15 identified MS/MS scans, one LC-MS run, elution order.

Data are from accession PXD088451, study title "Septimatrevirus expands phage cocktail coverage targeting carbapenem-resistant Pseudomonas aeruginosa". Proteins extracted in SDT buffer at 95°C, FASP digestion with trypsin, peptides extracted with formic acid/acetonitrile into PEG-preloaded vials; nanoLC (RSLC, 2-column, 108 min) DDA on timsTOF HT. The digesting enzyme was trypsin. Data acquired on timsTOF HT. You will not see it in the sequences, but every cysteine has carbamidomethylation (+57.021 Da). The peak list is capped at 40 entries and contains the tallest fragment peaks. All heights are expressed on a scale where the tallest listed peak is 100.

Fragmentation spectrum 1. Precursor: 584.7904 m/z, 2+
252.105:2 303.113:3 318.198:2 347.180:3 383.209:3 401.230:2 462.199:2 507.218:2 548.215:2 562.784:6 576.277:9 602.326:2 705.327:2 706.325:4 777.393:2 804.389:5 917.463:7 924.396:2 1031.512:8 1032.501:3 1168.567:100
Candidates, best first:
#1 HNLSDTTPQR	good, 90%
Calculated monoisotopic mass: 1167.5632 Da
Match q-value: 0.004
Order not shown by the fragments: S4-D5, T6-R10
Fragment ions: 1168.57 is parent, 576.28 is parent-NH3++, 1031.51 is y9, 917.46 is y8, 804.39 is y7, 347.18 is b3-H2O, 383.21 is y3-NH3, 602.33 is y5, 252.11 is b2

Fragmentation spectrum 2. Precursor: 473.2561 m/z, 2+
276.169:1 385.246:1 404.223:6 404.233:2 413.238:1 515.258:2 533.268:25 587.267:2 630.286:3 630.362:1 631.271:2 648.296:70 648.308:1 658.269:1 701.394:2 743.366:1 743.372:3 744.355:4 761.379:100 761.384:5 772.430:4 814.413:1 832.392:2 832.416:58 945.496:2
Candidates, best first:
#1 LALDEQTR	firm, 99%
Calculated monoisotopic mass: 944.4927 Da
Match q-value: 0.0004
Order not shown by the fragments: T7-R8
Fragment ions: 761.38 is y6, 648.30 is y5, 832.42 is y7, 533.27 is y4, 404.22 is y3, 744.36 is y6-NH3, 630.29 is y5-H2O, 945.50 is parent, 515.26 is y4-H2O, 631.27 is y5-NH3, 743.37 is y6-H2O, 276.17 is y2, 814.41 is y7-H2O, 413.24 is b4, 385.25 is a4

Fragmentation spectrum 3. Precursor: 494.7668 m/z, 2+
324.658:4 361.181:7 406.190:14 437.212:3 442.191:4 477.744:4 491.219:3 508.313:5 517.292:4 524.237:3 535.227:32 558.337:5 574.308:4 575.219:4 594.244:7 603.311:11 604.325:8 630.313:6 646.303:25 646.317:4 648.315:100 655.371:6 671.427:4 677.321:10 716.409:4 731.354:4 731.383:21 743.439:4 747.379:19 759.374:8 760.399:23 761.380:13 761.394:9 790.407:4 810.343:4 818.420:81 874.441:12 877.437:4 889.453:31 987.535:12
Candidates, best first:
#1 VAAVLEACR	firm, 99%
Calculated monoisotopic mass: 987.5172 Da
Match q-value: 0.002
Order not shown by the fragments: A7-R9
Fragment ions: 648.32 is y5, 818.42 is y7, 535.23 is y4, 889.45 is y8, 747.38 is y6, 406.19 is y3, 630.31 is y5-H2O, 324.66 is y5++

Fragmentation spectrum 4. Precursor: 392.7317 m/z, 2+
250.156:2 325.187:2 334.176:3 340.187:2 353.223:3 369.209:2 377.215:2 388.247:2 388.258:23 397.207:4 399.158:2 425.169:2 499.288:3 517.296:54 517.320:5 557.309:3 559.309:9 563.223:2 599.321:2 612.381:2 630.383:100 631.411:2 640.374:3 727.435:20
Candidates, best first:
#1 GPLELGAK	firm, 99%
Calculated monoisotopic mass: 783.4491 Da
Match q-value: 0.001
Order not shown by the fragments: L5-K8
Fragment ions: 630.38 is y6, 517.30 is y5, 388.26 is y4, 727.44 is y7, 397.21 is b4, 499.29 is y5-H2O, 612.38 is y6-H2O, 340.19 is int. PLE, 250.16 is b3-H2O

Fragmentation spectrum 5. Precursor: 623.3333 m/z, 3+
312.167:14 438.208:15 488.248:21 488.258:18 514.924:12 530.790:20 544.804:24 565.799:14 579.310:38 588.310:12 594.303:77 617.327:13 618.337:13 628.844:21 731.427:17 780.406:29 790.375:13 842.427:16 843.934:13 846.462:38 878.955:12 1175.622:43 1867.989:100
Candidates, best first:
#1 IAVRPHGDEISVYQGAR	good, 90%
Calculated monoisotopic mass: 1866.9700 Da
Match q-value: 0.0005
Order not shown by the fragments: I1-A2, V3-G7, Y13-R17
Fragment ions: 1867.99 is parent, 594.30 is y5, 1175.62 is b11, 846.46 is b8, 579.31 is b11-H2O++, 780.41 is y7, 544.80 is b10++, 628.84 is b12-H2O++, 488.26 is b9++, 731.43 is b7, 842.43 is y15++, 617.33 is parent-H2O+++, 588.31 is b11++

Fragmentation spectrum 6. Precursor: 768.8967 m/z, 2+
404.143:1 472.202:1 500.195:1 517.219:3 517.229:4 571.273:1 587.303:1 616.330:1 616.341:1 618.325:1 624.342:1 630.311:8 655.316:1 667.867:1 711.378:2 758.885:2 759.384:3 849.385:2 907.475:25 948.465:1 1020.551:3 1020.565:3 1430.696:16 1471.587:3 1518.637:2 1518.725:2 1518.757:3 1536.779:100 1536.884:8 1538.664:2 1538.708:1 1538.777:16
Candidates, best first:
#1 DSSNLLPGHGGVLDR	firm, 99%
Calculated monoisotopic mass: 1535.7692 Da
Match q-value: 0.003
Order not shown by the fragments: P7-H9, G10-R15
Fragment ions: 1536.78 is parent, 907.48 is y9, 630.31 is b6, 517.23 is b5, 1020.57 is y10, 711.38 is y14++, 616.34 is y6, 624.34 is y12++, 500.20 is b5-NH3, 667.87 is y13++, 404.14 is b4

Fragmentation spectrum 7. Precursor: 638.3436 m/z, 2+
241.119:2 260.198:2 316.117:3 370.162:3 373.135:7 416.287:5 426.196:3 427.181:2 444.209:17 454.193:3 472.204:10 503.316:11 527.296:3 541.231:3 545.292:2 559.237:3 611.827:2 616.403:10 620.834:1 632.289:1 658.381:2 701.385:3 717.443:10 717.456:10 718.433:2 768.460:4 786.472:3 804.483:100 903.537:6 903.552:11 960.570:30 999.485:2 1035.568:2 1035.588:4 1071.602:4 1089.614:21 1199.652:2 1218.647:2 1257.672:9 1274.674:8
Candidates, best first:
#1 GEEGVSTLSGVIK	firm, 99%
Calculated monoisotopic mass: 1274.6718 Da
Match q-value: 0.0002
Order not shown by the fragments: G10-V11, I12-K13
Fragment ions: 804.48 is y8, 960.57 is y10, 1089.61 is y11, 444.21 is a5, 503.32 is y5, 903.55 is y9, 472.20 is b5, 717.46 is y7, 616.40 is y6, 373.14 is b4, 416.29 is y4, 1071.60 is y11-H2O, 316.12 is b3, 559.24 is b6, 786.47 is y8-H2O, 541.23 is b6-H2O, 454.19 is b5-H2O, 260.20 is y2, 1218.65 is y12

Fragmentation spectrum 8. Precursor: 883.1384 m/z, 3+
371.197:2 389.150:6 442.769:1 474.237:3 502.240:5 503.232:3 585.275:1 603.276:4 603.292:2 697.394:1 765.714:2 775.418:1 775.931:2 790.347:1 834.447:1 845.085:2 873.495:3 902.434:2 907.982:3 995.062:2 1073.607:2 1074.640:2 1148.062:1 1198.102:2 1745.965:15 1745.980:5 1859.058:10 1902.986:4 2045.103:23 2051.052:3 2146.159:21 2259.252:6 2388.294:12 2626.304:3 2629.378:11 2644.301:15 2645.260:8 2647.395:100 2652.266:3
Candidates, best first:
#1 MQEITGELPVGVGVHQVSNQAQVVK	good, 90%
Calculated monoisotopic mass: 2646.3799 Da
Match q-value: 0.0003
Order not shown by the fragments: M1-Q2, G6-E7, P9-V10, G11-V12, G13-V17, S18-K25
Fragment ions: 2647.40 is parent, 2045.10 is y20, 2146.16 is y21, 1745.97 is y17, 2388.29 is y23, 1859.06 is y18, 389.15 is b3, 2259.25 is y22, 502.24 is b4, 603.28 is b5, 873.50 is y8, 474.24 is a4, 902.43 is b8, 697.39 is y13++, 585.28 is b5-H2O, 775.42 is y15++

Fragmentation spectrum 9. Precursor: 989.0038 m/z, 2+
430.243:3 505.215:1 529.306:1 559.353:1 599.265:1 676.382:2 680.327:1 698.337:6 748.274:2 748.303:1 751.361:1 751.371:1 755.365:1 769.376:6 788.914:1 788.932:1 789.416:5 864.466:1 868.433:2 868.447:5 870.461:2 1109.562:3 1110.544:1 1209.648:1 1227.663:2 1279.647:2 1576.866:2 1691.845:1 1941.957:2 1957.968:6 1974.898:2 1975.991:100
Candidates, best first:
#1 GIDDPSLAVGSTSTFVSPAR	good, 90%
Calculated monoisotopic mass: 1975.9851 Da
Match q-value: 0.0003
Order not shown by the fragments: G1-D3, P5-L7, G10-T12, S13-T14, S17-R20
Fragment ions: 769.38 is b8, 698.34 is b7, 868.45 is b9, 430.24 is y4, 1109.56 is y11, 676.38 is y6, 1279.65 is y13, 788.91 is y16++, 864.47 is y8, 1691.85 is y17, 680.33 is b7-H2O, 529.31 is y5, 751.36 is b8-H2O

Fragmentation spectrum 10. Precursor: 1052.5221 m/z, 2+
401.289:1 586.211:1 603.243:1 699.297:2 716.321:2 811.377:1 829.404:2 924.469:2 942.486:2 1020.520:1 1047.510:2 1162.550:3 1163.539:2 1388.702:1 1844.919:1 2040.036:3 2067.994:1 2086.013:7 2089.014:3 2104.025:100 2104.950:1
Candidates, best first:
#1 TGTNNDILLDDNGNM(+15.99)VILR	good, 90%
Calculated monoisotopic mass: 2103.0266 Da
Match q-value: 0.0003
Protein match: Phage protein (A0A6M4B7L0)
Position in protein: 8-26
Order not shown by the fragments: T1-T3, N4-D6, D11-V16, I17-R19
Fragment ions: 2104.03 is parent, 1162.55 is y10, 942.49 is b9, 829.40 is b8, 699.30 is b7-NH3, 716.32 is b7, 1047.51 is y9, 924.47 is b9-H2O, 1020.52 is parent-CH4SO++, 586.21 is b6-NH3, 1388.70 is y12, 603.24 is b6, 1844.92 is y16, 401.29 is y3

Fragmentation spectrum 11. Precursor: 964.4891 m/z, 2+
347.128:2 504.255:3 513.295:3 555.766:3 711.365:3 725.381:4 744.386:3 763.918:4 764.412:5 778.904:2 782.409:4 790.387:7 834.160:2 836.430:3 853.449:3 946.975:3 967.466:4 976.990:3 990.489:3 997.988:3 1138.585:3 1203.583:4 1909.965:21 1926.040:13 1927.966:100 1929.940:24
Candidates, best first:
#1 QGDTPLLGAWVGQTGSGQR	good, 90%
Calculated monoisotopic mass: 1926.9548 Da
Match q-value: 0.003
Order not shown by the fragments: Q1-T4, P5-L7, W10-V11, G12-T14, G15-R19
Fragment ions: 1927.97 is parent, 790.39 is y8, 764.41 is b8-H2O, 763.92 is y15++, 725.38 is b7, 782.41 is b8, 1203.58 is y12, 836.43 is b9-NH3, 504.26 is y5, 1138.59 is b11, 853.45 is b9

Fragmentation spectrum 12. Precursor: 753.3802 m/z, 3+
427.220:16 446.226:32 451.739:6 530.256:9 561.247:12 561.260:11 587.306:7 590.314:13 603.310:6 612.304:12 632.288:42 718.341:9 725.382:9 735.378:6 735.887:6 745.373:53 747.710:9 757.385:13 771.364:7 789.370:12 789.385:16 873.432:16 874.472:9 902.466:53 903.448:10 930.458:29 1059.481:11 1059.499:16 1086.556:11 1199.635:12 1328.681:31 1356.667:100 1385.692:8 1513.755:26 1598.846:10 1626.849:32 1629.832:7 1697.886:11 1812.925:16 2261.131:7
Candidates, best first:
#1 TKEMLDALPSLEGQLADPDSK	firm, 99%
Calculated monoisotopic mass: 2257.1148 Da
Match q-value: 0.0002
Order not shown by the fragments: T1-L5, P9-S10, P18-K21
Fragment ions: 1356.67 is y13, 745.37 is y7, 902.47 is b8, 632.29 is y6, 446.23 is y4, 1626.85 is b15, 1328.68 is b12, 930.46 is y9, 1513.76 is b14, 1059.50 is y10, 1812.93 is b17, 873.43 is y8, 789.39 is b7, 427.22 is int. PSLE, 757.39 is b14++, 1199.64 is b11, 561.25 is y5, 612.30 is int. PSLEGQ, 1086.56 is b10, 1697.89 is b16, 1598.85 is a15, 874.47 is a8, 718.34 is b6, 530.26 is y10++, 747.71 is parent-NH3+++, 1385.69 is b13, 771.36 is b7-H2O, 735.38 is y14++, 603.31 is b5, 451.74 is b8++

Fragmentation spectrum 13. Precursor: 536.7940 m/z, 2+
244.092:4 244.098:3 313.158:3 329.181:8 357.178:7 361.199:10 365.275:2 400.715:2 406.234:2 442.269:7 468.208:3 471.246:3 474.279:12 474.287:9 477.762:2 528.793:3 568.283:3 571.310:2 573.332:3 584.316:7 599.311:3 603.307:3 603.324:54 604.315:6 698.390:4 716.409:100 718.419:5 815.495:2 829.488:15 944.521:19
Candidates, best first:
#1 GADLLELWR	firm, 99%
Calculated monoisotopic mass: 1071.5713 Da
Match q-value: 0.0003
Order not shown by the fragments: G1-A2, W8-R9
Fragment ions: 716.41 is y5, 603.32 is y4, 944.52 is y7, 829.49 is y6, 474.28 is y3, 361.20 is y2, 329.18 is a4, 357.18 is b4, 698.39 is y5-H2O, 244.09 is b3, 471.25 is int. DLLE, 599.31 is b6, 571.31 is a6

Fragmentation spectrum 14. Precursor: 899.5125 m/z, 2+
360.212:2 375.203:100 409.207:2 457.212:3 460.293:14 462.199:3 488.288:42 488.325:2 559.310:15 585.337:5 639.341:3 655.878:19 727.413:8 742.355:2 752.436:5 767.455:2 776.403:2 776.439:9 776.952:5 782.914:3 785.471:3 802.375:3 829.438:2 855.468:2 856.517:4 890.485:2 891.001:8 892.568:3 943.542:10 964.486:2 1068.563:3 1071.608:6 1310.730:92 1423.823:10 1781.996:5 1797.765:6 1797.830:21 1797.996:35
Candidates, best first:
#1 FVQIPAAQSALISLDPK	firm, 99%
Calculated monoisotopic mass: 1797.0036 Da
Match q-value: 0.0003
Order not shown by the fragments: F1-V2, S13-K17
Fragment ions: 375.20 is b3, 1310.73 is y13, 488.29 is b4, 655.88 is y13++, 559.31 is y5, 460.29 is a4, 1423.82 is y14, 943.54 is y9, 776.44 is y15++, 727.41 is b7, 891.00 is parent-NH3++, 1071.61 is y10, 585.34 is b5, 856.52 is y8, 785.47 is y7, 639.34 is b6-NH3, 767.46 is y7-H2O, 855.47 is b8

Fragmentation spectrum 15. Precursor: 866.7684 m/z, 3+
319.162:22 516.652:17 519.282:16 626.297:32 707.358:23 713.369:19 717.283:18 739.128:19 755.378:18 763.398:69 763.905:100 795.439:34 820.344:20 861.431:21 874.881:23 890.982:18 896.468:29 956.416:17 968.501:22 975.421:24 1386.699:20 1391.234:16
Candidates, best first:
#1 YGYDFATVGVPGLTFNTIYLSGDK	good, 90%
Calculated monoisotopic mass: 2597.2690 Da
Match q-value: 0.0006
Order not shown by the fragments: Y1-A6, V8-V10, P11-N16, I18-Y19, L20-S21, G22-K24
Fragment ions: 763.91 is y14++ iso1, 763.40 is y14++, 795.44 is y7, 896.47 is y8, 968.50 is y19-NH3++, 319.16 is y3, 717.28 is b6, 890.98 is y17++, 956.42 is b9-H2O, 519.28 is y5